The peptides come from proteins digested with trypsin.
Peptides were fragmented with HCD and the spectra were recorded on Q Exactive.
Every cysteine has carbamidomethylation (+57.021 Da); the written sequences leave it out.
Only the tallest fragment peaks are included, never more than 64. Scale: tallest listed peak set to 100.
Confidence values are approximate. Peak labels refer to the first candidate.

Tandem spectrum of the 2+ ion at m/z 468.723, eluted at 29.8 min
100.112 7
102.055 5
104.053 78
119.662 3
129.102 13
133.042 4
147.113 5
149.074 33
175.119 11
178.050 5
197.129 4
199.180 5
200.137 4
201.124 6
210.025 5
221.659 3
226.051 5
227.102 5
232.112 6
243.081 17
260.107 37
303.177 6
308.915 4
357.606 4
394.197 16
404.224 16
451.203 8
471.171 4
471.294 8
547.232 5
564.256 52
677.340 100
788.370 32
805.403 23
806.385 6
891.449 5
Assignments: 104.053 = immonium M; 133.042 = immonium C(cam); 175.119 = y1; 232.112 = a2; 243.081 = b2-NH3; 260.107 = b2; 303.177 = y2; 394.197 = y6-H2O^2+; 404.224 = y3; 547.232 = y4-NH3; 564.256 = y4; 677.340 = y5; 788.370 = y6-NH3; 805.403 = y6
Possible peptides:
- MQICTQR (confidence 99%)
PTMs: only the fixed ones
Elemental formula: C36H65N13O12S2
Calculated mass: 935.4317 Da
Explained intensity: 73%
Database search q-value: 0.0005
Measured neutral mass: 935.431 Da